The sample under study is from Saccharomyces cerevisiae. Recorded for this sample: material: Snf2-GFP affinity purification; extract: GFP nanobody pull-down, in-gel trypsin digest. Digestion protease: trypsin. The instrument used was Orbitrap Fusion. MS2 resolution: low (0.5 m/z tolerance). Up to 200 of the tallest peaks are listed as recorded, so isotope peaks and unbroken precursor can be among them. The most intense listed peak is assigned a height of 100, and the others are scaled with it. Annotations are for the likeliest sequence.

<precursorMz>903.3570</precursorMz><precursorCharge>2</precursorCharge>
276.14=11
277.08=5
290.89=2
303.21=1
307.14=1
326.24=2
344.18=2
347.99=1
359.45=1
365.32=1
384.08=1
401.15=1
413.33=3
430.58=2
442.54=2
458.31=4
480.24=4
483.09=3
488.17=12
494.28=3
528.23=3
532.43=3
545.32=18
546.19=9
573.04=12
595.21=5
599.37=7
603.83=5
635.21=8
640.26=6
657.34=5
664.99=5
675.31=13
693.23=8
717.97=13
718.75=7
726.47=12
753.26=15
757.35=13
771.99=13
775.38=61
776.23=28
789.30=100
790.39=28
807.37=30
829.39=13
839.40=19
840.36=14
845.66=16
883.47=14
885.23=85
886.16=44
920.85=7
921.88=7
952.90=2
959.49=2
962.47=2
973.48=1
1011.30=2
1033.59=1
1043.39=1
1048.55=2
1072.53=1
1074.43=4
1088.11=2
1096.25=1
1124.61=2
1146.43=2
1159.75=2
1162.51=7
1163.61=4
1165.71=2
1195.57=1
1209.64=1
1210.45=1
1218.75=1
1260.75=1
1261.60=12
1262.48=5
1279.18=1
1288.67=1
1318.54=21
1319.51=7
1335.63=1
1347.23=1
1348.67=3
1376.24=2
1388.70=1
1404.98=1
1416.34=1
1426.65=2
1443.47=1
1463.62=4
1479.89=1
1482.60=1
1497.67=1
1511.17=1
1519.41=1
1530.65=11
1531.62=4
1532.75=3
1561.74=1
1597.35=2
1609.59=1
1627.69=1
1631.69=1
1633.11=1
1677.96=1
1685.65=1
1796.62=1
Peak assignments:
ion	m/z
y2	276.14
y4	545.32
y6	789.30
y9	1162.51
y11	1348.67
y12	1463.62
b4	458.31
b11	1261.60
b13	1530.65
y4-NH3	528.23
y9-H2O 2+	573.04
b3-NH3	326.24
b14-H2O 2+	807.37
y4 13C	546.19
y6 13C	790.39
y9 13C	1163.61
b11 13C	1262.48
b13 13C	1531.62
ID: ARDDADEDEEDPD(+57.02)TR
Match confidence: low, 55%
Competing matches: ARDDADEDEED(+57.02)PDTR [very low, 10%]